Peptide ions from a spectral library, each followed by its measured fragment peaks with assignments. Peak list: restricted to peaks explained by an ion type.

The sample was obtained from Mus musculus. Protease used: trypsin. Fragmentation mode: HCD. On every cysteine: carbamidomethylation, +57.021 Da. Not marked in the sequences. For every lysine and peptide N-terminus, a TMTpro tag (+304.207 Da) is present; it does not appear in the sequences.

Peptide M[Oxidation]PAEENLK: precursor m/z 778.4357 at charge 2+
746.437 = 100% = precursor-CH4SO++
1104.622 = 27% = y7
452.250 = 13% = b1
451.320 = 9% = y1
678.447 = 5% = y3
807.491 = 4% = y4
305.214 = 4% = cleaved tag
1041.555 = 4% = b7-CH4SO
936.533 = 4% = y5
564.405 = 3% = y2
928.469 = 3% = b6-CH4SO
814.426 = 3% = b5-CH4SO
749.382 = 2% = b4
556.341 = 2% = b3-CH4SO
620.342 = 2% = b3
685.386 = 2% = b4-CH4SO
992.469 = 2% = b6
878.425 = 1% = b5
769.435 = 1% = precursor-H2O++
1087.598 = 1% = y7-NH3
1007.571 = 1% = y6
552.815 = 1% = y7++
Match probability: 0.99